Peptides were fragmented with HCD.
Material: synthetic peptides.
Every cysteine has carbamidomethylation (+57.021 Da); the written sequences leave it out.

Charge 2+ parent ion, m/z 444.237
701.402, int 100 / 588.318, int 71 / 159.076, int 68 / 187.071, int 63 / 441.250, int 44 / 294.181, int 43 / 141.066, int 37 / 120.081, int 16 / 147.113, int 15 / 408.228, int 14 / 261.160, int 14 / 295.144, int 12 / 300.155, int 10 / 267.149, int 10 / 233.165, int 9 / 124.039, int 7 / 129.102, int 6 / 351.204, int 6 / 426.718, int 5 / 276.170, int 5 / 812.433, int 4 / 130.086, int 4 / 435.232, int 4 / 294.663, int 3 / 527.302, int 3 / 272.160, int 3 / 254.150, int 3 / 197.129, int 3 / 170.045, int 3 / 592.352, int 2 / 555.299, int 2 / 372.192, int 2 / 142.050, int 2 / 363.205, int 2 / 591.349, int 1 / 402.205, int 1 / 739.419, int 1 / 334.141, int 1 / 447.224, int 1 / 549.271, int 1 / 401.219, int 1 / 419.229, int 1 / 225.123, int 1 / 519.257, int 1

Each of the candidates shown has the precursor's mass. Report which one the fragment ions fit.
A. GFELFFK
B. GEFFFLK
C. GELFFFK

(C)

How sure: very high, 98%
Labelled peaks:
  120.081 immonium F
  129.102 y1-H2O
  130.086 y1-NH3
  147.113 y1
  159.076 a2
  187.071 b2
  233.165 int(LF-CO)
  261.160 int(LF)
  267.149 int(FF-CO)
  272.160 a3
  276.170 y2-H2O
  294.181 y2
  294.663 y4(2+)
  295.144 int(FF)
  300.155 b3
  351.204 y5(2+)
  408.228 int(LFF)
  419.229 a4
  435.232 p-H2O(2+)
  441.250 y3
  447.224 b4
  555.299 int(LFFF)
  588.318 y4
  701.402 y5
  812.433 y6-H2O